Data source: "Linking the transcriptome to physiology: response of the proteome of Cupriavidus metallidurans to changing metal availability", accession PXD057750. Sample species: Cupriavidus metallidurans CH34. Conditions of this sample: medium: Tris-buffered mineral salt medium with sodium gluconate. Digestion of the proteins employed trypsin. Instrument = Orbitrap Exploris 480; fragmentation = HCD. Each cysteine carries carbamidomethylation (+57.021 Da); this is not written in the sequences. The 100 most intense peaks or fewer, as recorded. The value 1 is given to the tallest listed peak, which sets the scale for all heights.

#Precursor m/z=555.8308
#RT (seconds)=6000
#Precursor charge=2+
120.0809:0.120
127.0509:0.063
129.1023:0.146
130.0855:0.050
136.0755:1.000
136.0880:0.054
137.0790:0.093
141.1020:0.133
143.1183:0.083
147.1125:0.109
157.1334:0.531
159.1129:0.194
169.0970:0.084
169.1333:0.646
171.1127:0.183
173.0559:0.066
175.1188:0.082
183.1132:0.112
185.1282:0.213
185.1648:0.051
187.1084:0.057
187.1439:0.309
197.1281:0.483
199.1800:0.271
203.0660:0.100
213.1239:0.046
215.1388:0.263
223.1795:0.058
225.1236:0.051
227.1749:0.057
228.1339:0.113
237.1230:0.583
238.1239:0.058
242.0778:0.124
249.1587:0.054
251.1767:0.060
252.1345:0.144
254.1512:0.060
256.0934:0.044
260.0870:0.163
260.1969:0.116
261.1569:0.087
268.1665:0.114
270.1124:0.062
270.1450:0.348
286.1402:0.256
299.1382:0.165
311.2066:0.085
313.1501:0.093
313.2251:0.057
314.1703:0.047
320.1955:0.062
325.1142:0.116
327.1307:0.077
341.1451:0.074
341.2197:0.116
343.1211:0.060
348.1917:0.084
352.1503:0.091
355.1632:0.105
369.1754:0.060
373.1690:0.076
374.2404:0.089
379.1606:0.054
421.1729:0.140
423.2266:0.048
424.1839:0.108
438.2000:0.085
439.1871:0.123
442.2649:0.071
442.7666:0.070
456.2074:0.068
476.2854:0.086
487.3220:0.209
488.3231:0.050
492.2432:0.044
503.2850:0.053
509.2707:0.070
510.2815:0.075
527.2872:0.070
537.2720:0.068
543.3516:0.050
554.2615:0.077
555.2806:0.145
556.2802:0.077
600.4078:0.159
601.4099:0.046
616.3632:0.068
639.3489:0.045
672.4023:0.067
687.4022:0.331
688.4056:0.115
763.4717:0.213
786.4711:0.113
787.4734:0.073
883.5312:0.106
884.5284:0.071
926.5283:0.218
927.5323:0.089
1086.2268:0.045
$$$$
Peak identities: y1 147.11, y2 260.20, y5 487.32, y6 600.41, y7 763.47, y8 926.53, b2 185.13, b3 348.19, y1-H2O 129.10, y1-NH3 130.09, a2 157.13, a3 320.20, IGG internal 228.13, IGGI internal 341.22, imm. Y 136.08, imm. Y 13C 137.08, y5 13C 488.32, y6 13C 601.41, y8 13C 927.53
Leading candidate: ALYYIGGIIK, probability 0.95
Modified residues: none | Elemental formula: C55H87N11O13 | Calculated mass: 1109.6485 Da | Mass error: -1.3 ppm | Share of listed intensity explained: 27% | Bond coverage: 6 of 9 | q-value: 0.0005 | Source protein: Glutamine synthetase (glnA, Q1LLN5) | Position in protein: 297-306 | Protein's organism: Cupriavidus metallidurans | Peptide ends: one end was not made by the enzyme